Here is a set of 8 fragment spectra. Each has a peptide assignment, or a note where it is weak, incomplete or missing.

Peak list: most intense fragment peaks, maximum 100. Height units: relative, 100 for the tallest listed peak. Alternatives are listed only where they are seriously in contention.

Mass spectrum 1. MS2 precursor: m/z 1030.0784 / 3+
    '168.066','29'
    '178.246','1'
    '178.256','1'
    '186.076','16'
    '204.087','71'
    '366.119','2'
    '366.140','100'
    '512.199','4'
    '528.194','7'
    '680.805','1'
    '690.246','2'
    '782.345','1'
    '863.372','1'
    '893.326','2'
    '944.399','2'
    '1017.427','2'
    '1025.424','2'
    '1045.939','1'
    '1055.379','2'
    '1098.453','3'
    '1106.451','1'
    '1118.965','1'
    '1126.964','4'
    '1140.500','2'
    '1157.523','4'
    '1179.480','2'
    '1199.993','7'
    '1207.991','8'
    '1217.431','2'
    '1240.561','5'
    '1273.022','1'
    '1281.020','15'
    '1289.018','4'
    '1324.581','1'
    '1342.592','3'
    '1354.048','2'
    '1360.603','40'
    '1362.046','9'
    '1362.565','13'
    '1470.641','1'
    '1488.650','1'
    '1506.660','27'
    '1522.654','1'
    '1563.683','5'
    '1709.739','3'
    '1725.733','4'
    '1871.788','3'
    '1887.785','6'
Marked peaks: no assignments
Rank 1: no peptide assigned

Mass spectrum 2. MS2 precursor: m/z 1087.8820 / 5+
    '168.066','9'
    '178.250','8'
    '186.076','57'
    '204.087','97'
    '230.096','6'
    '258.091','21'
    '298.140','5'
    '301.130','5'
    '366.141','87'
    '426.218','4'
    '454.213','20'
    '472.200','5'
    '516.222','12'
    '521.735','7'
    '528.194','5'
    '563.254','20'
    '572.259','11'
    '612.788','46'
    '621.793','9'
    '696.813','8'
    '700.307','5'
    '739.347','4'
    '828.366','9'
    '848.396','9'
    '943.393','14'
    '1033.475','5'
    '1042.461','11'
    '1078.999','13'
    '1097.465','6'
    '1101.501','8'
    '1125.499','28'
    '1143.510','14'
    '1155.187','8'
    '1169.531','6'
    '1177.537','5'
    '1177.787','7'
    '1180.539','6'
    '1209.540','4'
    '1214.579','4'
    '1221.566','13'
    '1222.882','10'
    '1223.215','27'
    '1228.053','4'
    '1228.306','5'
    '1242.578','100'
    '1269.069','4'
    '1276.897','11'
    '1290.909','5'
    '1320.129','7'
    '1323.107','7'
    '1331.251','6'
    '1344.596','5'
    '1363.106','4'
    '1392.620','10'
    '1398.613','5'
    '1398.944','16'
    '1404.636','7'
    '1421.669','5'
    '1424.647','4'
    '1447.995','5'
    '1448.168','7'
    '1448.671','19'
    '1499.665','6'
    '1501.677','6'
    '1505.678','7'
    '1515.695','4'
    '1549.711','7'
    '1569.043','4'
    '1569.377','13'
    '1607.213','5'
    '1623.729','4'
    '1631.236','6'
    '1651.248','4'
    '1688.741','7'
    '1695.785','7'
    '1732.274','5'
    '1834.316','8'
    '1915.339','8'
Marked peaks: no assignments
Rank 1: unknown

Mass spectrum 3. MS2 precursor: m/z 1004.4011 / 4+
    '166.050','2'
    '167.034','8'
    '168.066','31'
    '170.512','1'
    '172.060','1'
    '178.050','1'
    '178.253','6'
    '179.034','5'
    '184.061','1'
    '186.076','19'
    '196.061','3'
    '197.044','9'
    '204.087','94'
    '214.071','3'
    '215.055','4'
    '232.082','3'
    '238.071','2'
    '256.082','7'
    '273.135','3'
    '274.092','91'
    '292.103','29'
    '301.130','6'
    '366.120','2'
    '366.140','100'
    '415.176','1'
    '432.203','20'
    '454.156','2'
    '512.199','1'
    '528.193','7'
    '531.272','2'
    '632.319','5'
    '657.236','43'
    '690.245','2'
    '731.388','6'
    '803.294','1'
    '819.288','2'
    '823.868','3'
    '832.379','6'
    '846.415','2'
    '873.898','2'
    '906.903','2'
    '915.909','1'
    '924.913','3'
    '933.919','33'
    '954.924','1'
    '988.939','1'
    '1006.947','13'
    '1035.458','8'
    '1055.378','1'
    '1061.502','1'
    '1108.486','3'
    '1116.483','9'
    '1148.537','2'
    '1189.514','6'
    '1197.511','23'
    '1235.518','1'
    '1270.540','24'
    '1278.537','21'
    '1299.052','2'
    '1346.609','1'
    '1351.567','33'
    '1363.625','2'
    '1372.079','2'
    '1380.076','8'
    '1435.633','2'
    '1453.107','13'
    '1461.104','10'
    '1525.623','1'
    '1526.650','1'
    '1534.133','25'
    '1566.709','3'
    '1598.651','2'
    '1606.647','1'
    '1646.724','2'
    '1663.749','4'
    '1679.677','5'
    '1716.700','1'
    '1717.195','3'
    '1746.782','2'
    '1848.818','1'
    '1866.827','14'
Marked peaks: y3 = 432.20 | y4 = 531.27 | y5 = 632.32 | y6 = 731.39 | y7 = 846.42 | y9 = 1061.50 | y10 = 1148.54 | y12 = 1363.63 | b2 = 301.13 | y3-NH3 = 415.18 | y12-NH3 = 1346.61 | a2 = 273.14 | oxonium HexNAc-2H2O = 168.07 | oxonium HexNAc-H2O = 186.08 | oxonium HexNAc = 204.09 | oxonium NeuAc-H2O = 274.09 | oxonium NeuAc = 292.10 | oxonium HexHexNAc = 366.14 | oxonium HexHexNAcFuc = 512.20 | oxonium Hex2HexNAc = 528.19 | oxonium HexHexNAcNeuAc = 657.24 | Y0^2 = 832.38 | Y1^2 = 933.92 | Y1+Fuc^2 = 1006.95 | Y2^2 = 1035.46 | Y2+Fuc^2 = 1108.49 | Y3^2 = 1116.48 | Y4^2 = 1197.51 | Y5^2 = 1278.54 | Y0 = 1663.75 | Y1 = 1866.83
Rank 1: HYTN[Glycan:HexNAc4Hex5Fuc1NeuAc2]SSQDVTVPC[Carbamidomethyl]R
Confidence in the match: 0.90
Other possibilities: n/a
Matched intensity: 72%; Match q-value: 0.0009; Order not shown by the fragments: H1-Y2, T3-N4, S6-Q7, P12-R14

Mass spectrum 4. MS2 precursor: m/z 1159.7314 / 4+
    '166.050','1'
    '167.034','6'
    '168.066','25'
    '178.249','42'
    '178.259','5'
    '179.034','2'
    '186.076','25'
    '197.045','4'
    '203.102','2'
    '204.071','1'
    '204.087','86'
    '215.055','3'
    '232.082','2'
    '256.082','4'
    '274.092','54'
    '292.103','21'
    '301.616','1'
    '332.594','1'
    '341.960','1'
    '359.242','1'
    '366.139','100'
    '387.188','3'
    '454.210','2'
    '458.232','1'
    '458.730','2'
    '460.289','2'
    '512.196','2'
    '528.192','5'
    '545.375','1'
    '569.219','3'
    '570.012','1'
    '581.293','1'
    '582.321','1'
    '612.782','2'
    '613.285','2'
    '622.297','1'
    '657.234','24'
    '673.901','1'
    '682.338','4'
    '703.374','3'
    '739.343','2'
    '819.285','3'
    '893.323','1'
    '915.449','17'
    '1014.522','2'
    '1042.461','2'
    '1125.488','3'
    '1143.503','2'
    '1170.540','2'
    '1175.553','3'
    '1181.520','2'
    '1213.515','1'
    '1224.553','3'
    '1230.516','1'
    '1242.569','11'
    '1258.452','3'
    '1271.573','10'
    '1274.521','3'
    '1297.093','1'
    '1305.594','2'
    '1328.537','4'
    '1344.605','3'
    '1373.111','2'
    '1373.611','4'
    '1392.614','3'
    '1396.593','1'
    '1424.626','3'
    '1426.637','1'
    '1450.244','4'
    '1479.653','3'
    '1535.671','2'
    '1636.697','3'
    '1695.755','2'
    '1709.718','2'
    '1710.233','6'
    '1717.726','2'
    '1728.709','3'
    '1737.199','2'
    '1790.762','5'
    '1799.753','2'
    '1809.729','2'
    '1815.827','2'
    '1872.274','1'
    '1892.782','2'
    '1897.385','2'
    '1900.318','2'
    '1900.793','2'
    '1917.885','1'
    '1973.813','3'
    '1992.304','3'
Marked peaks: y3 = 359.24 | y4 = 460.29 | y6 = 703.37 | y8 = 915.45 | y8^2 = 458.23 | y9 = 1014.52 | y11 = 1305.59 | y12 = 1392.61 | y13 = 1479.65 | b13 = 1424.63 | b15 = 1636.70 | oxonium HexNAc-2H2O = 168.07 | oxonium HexNAc-H2O = 186.08 | oxonium HexNAc = 204.09 | oxonium HexHexNAc = 366.14 | oxonium HexHexNAcFuc = 512.20 | oxonium Hex2HexNAc = 528.19 | Y1^2 = 1271.57 | Y1+Fuc^2 = 1344.61 | Y2^2 = 1373.11 | Y2^2 M+1 = 1373.61
Rank 1: GLTFQQNASSMC[Carbamidomethyl]VPDQDTAIR carrying about 2296 Da of N-glycan of unsettled composition, taking the precursor as the M+1 isotope peak
Confidence in the match: 0.90
Other possibilities: n/a

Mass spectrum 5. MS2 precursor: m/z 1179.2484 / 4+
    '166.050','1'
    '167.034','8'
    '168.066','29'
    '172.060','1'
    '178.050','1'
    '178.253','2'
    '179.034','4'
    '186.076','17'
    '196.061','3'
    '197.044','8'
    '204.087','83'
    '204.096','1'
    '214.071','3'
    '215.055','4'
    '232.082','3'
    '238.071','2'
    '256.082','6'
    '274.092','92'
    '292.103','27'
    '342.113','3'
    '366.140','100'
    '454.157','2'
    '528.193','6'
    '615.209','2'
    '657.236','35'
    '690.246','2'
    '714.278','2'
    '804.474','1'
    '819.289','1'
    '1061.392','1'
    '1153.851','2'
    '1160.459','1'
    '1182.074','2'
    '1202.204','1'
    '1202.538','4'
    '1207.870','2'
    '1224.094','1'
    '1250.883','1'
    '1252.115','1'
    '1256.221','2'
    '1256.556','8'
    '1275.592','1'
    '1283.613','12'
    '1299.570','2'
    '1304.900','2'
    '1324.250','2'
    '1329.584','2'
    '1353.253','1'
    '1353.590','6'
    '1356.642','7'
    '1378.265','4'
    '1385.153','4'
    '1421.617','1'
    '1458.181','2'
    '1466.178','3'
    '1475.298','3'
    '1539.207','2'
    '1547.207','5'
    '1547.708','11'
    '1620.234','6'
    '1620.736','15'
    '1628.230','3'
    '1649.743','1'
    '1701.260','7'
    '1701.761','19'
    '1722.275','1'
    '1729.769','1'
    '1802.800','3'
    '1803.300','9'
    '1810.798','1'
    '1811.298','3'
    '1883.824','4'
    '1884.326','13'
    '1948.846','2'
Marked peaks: y2 = 342.11 | y5 = 615.21 | y6 = 714.28 | y9 = 1061.39 | y10 = 1160.46 | b8 = 804.47 | oxonium HexNAc-2H2O = 168.07 | oxonium HexNAc-H2O = 186.08 | oxonium HexNAc = 204.09 | oxonium NeuAc-H2O = 274.09 | oxonium NeuAc = 292.10 | oxonium HexHexNAc = 366.14 | oxonium Hex2HexNAc = 528.19 | oxonium HexHexNAcNeuAc = 657.24 | Y0^2 = 1182.07 | Y1^2 = 1283.61 | Y1+Fuc^2 = 1356.64 | Y2^2 = 1385.15 | Y2+Fuc^2 = 1458.18 | Y3^2 = 1466.18 | Y4^2 = 1547.21 | Y5^2 = 1628.23 | Y4^2 M+1 = 1547.71
Rank 1: LAGKPTHVN[Glycan:HexNAc4Hex5Fuc1NeuAc2]VSVVM[Oxidation]AEVDGTC[Carbamidomethyl]Y
Confidence in the match: 0.90
Other possibilities: n/a
Matched intensity: 70%; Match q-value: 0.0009; Protein match: Isoform 1 of Immunoglobulin heavy constant alpha 1 (IGHA1, P01876-1); Order not shown by the fragments: L1-V8, N9-V12, M14-E16, D18-T20, C21-Y22

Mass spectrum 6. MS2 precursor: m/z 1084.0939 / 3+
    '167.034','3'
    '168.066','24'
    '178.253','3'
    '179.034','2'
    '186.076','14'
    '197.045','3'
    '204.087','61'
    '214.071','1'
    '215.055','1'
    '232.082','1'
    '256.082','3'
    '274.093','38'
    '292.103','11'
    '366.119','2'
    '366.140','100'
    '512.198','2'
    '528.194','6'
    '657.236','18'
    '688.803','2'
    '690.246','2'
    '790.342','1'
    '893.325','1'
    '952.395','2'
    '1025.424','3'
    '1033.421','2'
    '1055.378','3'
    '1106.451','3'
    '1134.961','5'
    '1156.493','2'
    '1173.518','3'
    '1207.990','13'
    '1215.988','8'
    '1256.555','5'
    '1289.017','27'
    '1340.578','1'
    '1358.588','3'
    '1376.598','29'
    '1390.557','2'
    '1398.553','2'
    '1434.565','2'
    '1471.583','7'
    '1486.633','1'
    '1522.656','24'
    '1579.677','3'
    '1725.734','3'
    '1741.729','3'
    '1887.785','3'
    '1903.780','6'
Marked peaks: no assignments
Rank 1: unidentified

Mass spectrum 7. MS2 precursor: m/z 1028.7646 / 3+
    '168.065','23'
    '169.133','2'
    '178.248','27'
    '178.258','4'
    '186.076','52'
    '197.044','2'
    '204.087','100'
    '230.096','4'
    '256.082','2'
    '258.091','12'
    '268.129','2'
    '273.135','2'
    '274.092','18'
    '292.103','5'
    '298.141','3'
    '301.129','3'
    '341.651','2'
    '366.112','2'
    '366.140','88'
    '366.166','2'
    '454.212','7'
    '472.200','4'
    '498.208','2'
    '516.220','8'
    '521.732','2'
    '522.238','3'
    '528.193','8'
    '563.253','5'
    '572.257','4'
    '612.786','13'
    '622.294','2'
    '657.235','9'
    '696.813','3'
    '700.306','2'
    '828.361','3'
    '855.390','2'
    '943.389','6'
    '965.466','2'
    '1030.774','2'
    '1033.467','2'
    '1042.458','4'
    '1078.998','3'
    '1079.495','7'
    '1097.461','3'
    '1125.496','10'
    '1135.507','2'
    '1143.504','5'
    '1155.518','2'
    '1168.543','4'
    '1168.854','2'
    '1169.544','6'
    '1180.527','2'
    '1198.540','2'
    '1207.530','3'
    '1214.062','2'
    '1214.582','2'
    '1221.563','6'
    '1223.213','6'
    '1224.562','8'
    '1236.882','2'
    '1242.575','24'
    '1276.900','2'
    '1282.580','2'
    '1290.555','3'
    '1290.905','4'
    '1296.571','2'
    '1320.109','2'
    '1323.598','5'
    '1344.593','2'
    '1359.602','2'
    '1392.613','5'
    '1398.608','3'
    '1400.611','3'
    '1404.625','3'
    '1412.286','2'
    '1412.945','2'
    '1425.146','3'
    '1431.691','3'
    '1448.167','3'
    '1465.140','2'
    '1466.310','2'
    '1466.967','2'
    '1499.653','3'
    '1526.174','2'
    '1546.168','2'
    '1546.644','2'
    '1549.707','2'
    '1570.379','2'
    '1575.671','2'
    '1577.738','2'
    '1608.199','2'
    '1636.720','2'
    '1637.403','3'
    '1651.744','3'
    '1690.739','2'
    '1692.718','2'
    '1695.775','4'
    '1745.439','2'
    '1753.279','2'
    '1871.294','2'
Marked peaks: no assignments
Rank 1: none found

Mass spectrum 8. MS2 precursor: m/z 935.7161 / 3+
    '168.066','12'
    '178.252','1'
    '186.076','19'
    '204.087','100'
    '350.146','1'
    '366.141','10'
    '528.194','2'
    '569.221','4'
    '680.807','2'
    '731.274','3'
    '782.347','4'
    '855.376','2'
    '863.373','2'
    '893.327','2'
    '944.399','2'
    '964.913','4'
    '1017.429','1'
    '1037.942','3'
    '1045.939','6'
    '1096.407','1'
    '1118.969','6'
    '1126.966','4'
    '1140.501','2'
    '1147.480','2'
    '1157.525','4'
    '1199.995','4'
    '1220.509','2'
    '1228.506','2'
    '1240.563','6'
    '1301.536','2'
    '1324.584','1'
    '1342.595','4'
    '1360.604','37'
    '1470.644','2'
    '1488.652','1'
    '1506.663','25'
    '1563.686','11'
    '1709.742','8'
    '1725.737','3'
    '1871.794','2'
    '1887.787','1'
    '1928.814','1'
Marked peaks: no assignments
Rank 1: no reliable match

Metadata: The sample analysed here came from Homo sapiens. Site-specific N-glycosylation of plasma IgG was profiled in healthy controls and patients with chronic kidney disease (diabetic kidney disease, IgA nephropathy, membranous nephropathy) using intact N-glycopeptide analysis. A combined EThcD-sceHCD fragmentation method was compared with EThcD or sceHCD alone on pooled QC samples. Proteolysis was carried out with trypsin. Recorded with HCD fragmentation (instrument: Orbitrap Fusion Lumos).